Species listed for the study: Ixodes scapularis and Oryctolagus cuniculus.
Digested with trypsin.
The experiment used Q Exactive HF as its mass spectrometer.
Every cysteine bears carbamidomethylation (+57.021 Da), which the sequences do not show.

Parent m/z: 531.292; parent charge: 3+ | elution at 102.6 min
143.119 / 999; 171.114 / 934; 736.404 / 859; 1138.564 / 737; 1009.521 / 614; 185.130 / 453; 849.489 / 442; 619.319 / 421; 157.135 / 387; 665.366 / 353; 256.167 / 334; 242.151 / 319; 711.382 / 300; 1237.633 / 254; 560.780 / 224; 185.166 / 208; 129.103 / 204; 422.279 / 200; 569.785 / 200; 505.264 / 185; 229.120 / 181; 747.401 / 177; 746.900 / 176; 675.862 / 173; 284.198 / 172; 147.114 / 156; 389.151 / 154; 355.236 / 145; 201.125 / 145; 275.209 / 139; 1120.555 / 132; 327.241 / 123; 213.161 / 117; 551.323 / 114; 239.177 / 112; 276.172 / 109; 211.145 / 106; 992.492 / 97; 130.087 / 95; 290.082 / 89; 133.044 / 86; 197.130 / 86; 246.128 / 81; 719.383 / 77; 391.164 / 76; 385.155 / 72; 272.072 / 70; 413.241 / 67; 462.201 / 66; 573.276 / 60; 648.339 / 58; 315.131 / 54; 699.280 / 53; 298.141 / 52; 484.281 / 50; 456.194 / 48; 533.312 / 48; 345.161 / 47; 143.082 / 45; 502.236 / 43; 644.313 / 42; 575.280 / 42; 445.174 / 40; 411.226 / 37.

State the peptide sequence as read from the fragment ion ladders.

The precursor sits at m/z 531.292 with charge 3+, so the neutral mass is 1590.854 Da.

Series: y; read from: C-terminus; start: water plus a proton (19.018):
y1 147.114: +128.096 = K
y2 275.209: +128.095 = K
y3 422.279: +147.070 = F
y4 551.323: +129.044 = E
y5 665.366: +114.043 = N
y6 736.404: +71.038 = A
y7 849.489: +113.085 = L/I
y8 1009.521: +160.032 = C(+57.02)
y9 1138.564: +129.043 = E
y10 1237.633: +99.069 = V
Interval from the last y ion to the full peptide (MH+): 354.23 = residues not identified by this step

With a proton (1.007) as the starting point, the b ladder from the N-terminus reads:
b2 171.114: +170.107 = a gap consistent with A + V, or G + L/I
b3 242.151: +71.037 = A
b4 355.236: +113.085 = L/I

These steps get as far as {170.107}ALVECLANEFKK, leaving the gaps open. Leu and Ile weigh the same, so both are written L.

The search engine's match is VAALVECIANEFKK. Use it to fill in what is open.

- VA: calculated 170.106, observed 170.107
The peptide's calculated mass is 1590.844 Da.

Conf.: 99%
Annotation:
- y1, 147.11
- y2, 275.21
- y3, 422.28
- y4, 551.32
- y5, 665.37
- y6, 736.40
- y7, 849.49
- y8, 1009.52
- y8²⁺, 505.26
- y9, 1138.56
- y9²⁺, 569.79
- y10, 1237.63
- y10²⁺, 619.32
- y11²⁺, 675.86
- y12²⁺, 711.38
- y13²⁺, 746.90
- b2, 171.11
- b3, 242.15
- b4, 355.24
- y1-H2O, 129.10
- y1-NH3, 130.09
- y4-H2O, 533.31
- y5-NH3, 648.34
- y6-NH3, 719.38
- y8-NH3, 992.49
- y9-H2O, 1120.56
- y9-H2O²⁺, 560.78
- a2, 143.12
- a4, 327.24
- int. AA, 143.08
- int. AL-CO, 157.14
- int. AL, 185.13
- int. LV-CO, 185.17
- int. VE-CO, 201.13
- int. LV, 213.16
- int. VE, 229.12
- int. AAL, 256.17
- int. EC-H2O, 272.07
- int. FK, 276.17
- int. ALV, 284.20
- int. EC, 290.08
- int. ANE, 315.13
- int. CIA, 345.16
- int. VEC, 389.15
- int. NEF, 391.16
- int. ALVE, 413.24
- int. ANEF, 462.20
- int. LVEC, 502.24
- C(cam) immonium, 133.04
- y13²⁺ iso1, 747.40